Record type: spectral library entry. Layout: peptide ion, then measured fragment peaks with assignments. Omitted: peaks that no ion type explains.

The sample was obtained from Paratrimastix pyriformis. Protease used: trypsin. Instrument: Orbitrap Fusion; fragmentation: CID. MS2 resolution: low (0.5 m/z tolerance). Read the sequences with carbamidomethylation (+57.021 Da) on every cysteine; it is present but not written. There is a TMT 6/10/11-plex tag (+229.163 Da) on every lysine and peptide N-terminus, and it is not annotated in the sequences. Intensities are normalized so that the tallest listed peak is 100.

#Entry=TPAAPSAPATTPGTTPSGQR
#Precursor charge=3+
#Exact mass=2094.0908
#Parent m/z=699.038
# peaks
450.93 24 (y9^2+)
538.98 7 (b10-H2O^2+)
544.32 11 (y5)
545.37 3 (y5 M+1)
547.94 5 (b10^2+)
552.08 2 (y11^2+)
570.36 10 (b4)
571.43 3 (b4 M+1)
589.58 100 (b11-H2O^2+)
598.32 6 (b11^2+)
627.00 10 (y13-H2O^2+)
636.24 13 (y13^2+)
645.31 4 (y6)
667.42 2 (b5)
746.40 2 (y7)
754.43 2 (b6)
767.74 9 (b15-H2O^2+)
803.45 2 (y8)
825.49 19 (b7)
826.61 11 (b7 M+1)
900.49 47 (y9)
901.64 30 (y9 M+1)
993.53 2 (b9)
1001.58 4 (y10)
1002.59 2 (y10 M+1)
1102.67 2 (y11)
1195.73 6 (b11)
1270.74 2 (y13)
Match probability: 99%

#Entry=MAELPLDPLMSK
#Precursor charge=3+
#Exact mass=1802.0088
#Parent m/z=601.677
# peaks
376.31 58 (y1)
377.14 7 (y1 M+1)
402.79 100 (y5^2+)
460.47 24 (y6^2+)
463.27 85 (y2)
548.74 92 (b8^2+)
556.27 8 (y8-H2O^2+)
565.38 18 (y8^2+)
594.28 54 (y3)
595.38 21 (y3 M+1)
670.99 63 (b10^2+)
674.33 31 (b4)
705.36 9 (b11-H2O^2+)
707.47 7 (y4)
714.45 65 (b11^2+)
804.51 26 (y5)
Match probability: 99%

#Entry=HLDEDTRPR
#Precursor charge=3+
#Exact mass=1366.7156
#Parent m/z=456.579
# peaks
175.16 2 (y1)
265.30 100 (y4^2+)
272.25 7 (y2)
298.30 3 (b3^2+)
322.74 4 (y5^2+)
367.28 3 (b1)
387.42 34 (y6^2+)
450.79 5 (precursor-H2O^3+)
595.29 16 (b3)
839.41 25 (b5)
840.56 9 (b5 M+1)
Match probability: 99%

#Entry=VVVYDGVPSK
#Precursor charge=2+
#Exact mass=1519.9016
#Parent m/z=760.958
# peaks
301.37 9 (a1)
329.32 21 (b1)
376.31 10 (y1)
400.40 4 (a2)
428.31 27 (b2)
429.19 2 (b2 M+1)
463.24 3 (y2)
499.40 3 (a3)
527.38 30 (b3)
528.44 2 (b3 M+1)
542.35 2 (y3-H2O)
560.29 100 (y3)
561.38 5 (y3 M+1)
659.49 5 (y4)
662.39 2 (a4)
690.44 15 (b4)
691.59 1 (b4 M+1)
716.51 85 (y5)
751.94 11 (precursor-H2O^2+)
805.54 79 (b5)
831.51 17 (y6)
862.48 20 (b6)
933.67 13 (a7)
961.73 64 (b7)
994.71 35 (y7)
1093.78 25 (y8)
1145.66 1 (b9)
1192.77 24 (y9)
1193.68 3 (y9 M+1)
Match probability: 99%